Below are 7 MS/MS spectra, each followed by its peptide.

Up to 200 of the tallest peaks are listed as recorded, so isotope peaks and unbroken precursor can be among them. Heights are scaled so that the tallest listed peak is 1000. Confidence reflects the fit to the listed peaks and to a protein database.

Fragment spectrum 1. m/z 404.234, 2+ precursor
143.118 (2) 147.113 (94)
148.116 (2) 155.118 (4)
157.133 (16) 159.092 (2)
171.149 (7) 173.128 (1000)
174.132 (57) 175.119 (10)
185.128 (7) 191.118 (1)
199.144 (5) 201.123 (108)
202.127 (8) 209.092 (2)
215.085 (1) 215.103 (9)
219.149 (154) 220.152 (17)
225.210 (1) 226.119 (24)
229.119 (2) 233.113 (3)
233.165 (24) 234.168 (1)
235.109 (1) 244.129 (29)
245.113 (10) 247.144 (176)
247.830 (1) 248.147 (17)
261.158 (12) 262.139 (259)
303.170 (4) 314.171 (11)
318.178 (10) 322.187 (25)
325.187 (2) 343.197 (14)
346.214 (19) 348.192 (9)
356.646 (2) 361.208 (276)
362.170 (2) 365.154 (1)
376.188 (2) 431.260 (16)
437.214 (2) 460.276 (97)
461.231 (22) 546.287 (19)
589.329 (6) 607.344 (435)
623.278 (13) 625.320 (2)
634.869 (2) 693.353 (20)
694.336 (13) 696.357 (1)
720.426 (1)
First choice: SIFVVDK
Est. probability: 95%
Other candidates: nothing close
Bond coverage: 6 of 6 | Neutral mass: 806.453 Da
Peak assignments: 147.11: y1+, 148.12: y1+ isotope, 171.15: internal VV-CO, 173.13: a2+, 174.13: a2+ isotope, 199.14: internal VV, 201.12: b2+, 202.13: b2+ isotope, 215.10: internal VD, 219.15: internal FV-CO, 220.15: internal FV-CO isotope, 233.17: internal IF-CO, 234.17: internal IF-CO isotope, 244.13: y2-H2O+, 245.11: y2-NH3+, 247.14: internal FV, 248.15: internal FV isotope, 261.16: internal IF, 262.14: y2+, 314.17: internal VVD, 343.20: y3-H2O+, 346.21: internal FVV, 348.19: b3+, 361.21: y3+, 460.28: y4+, 461.23: internal FVVD, 589.33: y5-H2O+, 607.34: y5+, 720.43: y6+

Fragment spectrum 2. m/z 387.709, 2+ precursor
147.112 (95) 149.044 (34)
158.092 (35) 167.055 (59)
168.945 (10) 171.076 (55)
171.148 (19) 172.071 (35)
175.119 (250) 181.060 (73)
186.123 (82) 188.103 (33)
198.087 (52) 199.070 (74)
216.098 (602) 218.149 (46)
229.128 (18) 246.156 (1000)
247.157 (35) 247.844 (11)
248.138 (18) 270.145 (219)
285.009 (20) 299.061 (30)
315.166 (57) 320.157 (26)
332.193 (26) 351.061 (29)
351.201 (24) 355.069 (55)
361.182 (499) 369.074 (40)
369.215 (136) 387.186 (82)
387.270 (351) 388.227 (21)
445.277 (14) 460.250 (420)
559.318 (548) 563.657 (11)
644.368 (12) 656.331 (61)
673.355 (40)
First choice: TNVVDAR
Est. probability: 95%
Other candidates: nothing close
Bond coverage: 6 of 6 | Neutral mass: 773.403 Da
Peak assignments: 158.09: y1-NH3+, 175.12: y1+, 188.10: a2+, 198.09: b2-H2O+, 199.07: b2-NH3+, 216.10: b2+, 229.13: y2-NH3+, 246.16: y2+, 247.16: y2+ isotope, 315.17: b3+, 361.18: y3+, 460.25: y4+, 559.32: y5+, 656.33: y6-NH3+, 673.36: y6+

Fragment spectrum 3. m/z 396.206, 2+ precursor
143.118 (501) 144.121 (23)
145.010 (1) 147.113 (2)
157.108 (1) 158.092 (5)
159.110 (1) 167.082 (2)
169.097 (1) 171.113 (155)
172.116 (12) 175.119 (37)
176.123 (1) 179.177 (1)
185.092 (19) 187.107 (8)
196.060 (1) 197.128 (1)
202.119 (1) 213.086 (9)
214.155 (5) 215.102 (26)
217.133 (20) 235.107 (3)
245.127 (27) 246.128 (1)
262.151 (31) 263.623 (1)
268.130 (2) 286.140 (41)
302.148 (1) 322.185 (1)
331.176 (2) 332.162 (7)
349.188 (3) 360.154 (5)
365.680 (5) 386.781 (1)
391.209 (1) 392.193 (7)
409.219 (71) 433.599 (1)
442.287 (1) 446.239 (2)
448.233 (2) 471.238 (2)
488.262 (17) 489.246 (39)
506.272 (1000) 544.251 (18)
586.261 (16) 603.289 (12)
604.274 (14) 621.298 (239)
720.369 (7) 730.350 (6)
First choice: AVDPFSR
Est. probability: 90%
Other candidates: nothing close
Bond coverage: 6 of 6 | Neutral mass: 790.397 Da
Peak assignments: 143.12: a2+, 144.12: a2+ isotope, 157.11: y1-H2O+, 158.09: y1-NH3+, 171.11: b2+, 172.12: b2+ isotope, 175.12: y1+, 176.12: y1+ isotope, 185.09: internal DP-CO, 187.11: internal VD-CO, 213.09: internal DP, 215.10: internal VD, 235.11: internal FS, 245.13: y2-NH3+, 246.13: y2-NH3+ isotope, 262.15: y2+, 268.13: b3-H2O+, 286.14: b3+, 302.15: y5-H2O++, 332.16: internal PFS, 360.15: internal DPF, 391.21: y3-H2O+, 392.19: y3-NH3+, 409.22: y3+, 488.26: y4-H2O+, 489.25: y4-NH3+, 506.27: y4+, 603.29: y5-H2O+, 604.27: y5-NH3+, 621.30: y5+, 720.37: y6+

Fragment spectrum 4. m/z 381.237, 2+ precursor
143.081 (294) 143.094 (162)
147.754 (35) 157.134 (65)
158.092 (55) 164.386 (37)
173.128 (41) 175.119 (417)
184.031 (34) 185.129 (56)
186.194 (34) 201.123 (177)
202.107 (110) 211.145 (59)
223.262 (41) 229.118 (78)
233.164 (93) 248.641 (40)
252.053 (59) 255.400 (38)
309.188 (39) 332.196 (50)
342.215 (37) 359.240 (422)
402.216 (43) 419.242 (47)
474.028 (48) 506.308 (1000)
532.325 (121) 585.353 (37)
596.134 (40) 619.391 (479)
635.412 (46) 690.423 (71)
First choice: AALFAIR
Est. probability: 90%
Other candidates: nothing close
Bond coverage: 5 of 6 | Neutral mass: 760.459 Da
Peak assignments: 143.08: b2+, 157.13: internal AL-CO, 158.09: y1-NH3+, 175.12: y1+, 185.13: internal AL, 332.20: internal ALF, 342.22: y3-NH3+, 359.24: y3+, 506.31: y4+, 619.39: y5+, 690.42: y6+

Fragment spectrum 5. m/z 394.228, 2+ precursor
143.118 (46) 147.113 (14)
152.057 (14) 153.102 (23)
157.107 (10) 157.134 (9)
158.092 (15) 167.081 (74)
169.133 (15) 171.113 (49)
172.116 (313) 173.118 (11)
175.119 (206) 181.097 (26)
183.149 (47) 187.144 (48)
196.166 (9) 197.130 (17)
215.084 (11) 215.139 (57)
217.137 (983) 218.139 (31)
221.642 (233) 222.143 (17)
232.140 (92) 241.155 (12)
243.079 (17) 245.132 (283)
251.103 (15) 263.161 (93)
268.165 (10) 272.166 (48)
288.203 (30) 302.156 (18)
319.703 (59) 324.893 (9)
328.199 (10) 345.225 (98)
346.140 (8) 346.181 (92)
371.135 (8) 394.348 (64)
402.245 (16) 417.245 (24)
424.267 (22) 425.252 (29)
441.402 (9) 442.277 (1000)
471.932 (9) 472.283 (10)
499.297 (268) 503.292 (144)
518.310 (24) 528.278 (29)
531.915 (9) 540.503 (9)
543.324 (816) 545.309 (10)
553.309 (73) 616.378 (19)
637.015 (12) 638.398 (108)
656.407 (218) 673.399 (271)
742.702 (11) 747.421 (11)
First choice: MLTPLGR
Est. probability: 95%
Other candidates: nothing close
Bond coverage: 6 of 6 | Neutral mass: 786.441 Da
Peak assignments: 143.12: internal LG-CO, 157.11: y1-H2O+, 158.09: y1-NH3+, 171.11: internal LG, 175.12: y1+, 187.14: internal LT-CO, 197.13: internal LT-H2O, 215.14: internal LT, 217.14: a2+, 218.14: a2+ isotope, 221.64: y4++, 222.14: y4++ isotope, 232.14: y2+, 245.13: b2+, 263.16: y5-H2O++, 268.17: internal PLG, 272.17: y5++, 319.70: y6-H2O++, 328.20: y3-NH3+, 345.23: y3+, 346.18: b3+, 424.27: y4-H2O+, 425.25: y4-NH3+, 442.28: y4+, 543.32: y5+, 638.40: y6-H2O+, 656.41: y6+

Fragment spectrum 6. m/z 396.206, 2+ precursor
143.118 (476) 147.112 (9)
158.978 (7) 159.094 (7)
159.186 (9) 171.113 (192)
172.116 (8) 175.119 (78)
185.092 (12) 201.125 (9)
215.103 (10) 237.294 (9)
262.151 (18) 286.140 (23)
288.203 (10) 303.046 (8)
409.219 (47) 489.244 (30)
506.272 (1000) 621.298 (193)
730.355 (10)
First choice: AVDPFSR
Est. probability: 95%
Other candidates: nothing close
Bond coverage: 5 of 6 | Neutral mass: 790.397 Da
Peak assignments: 143.12: a2+, 171.11: b2+, 172.12: b2+ isotope, 175.12: y1+, 215.10: internal VD, 262.15: y2+, 286.14: b3+, 409.22: y3+, 489.24: y4-NH3+, 506.27: y4+, 621.30: y5+

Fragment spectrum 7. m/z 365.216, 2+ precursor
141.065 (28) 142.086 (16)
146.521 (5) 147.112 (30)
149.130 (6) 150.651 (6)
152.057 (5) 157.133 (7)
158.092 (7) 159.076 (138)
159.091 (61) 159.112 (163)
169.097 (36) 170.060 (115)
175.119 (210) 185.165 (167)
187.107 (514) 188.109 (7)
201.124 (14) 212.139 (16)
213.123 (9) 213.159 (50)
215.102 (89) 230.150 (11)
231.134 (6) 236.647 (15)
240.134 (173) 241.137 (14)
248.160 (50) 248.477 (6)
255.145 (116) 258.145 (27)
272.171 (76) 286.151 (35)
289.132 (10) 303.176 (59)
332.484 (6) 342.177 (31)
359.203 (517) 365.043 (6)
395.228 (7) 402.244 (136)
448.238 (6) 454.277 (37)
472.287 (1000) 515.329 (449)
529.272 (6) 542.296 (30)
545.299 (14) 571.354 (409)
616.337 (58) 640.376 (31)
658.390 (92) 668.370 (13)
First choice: ASVISPR
Est. probability: 95%
Other candidates: nothing close
Bond coverage: 6 of 6 | Neutral mass: 728.417 Da
Peak assignments: 141.07: b2-H2O+, 158.09: y1-NH3+, 159.08: b2+, 159.11: internal SV-CO, 169.10: internal SV-H2O, 175.12: y1+, 185.17: internal VI-CO, 187.11: internal SV, 188.11: internal SV isotope, 201.12: internal IS, 213.16: internal VI, 230.15: a3+, 236.65: y4++, 240.13: b3-H2O+, 241.14: b3-H2O+ isotope, 255.15: y2-NH3+, 258.15: b3+, 272.17: y2+, 342.18: y3-NH3+, 359.20: y3+, 454.28: y4-H2O+, 472.29: y4+, 571.35: y5+, 640.38: y6-H2O+, 658.39: y6+

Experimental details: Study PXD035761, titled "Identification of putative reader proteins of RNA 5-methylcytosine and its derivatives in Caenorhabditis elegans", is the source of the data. Source organism: Caenorhabditis elegans. Sample details: material: whole worm lysate, RNA bait pulldown; time: gravid adult; medium: NGM plates with E. coli HB101. Enzyme used for proteolysis: trypsin. What were the spectra measured on? Q Exactive. Multiply charged fragments may be listed at their singly charged m/z, since the data were charge-deconvoluted.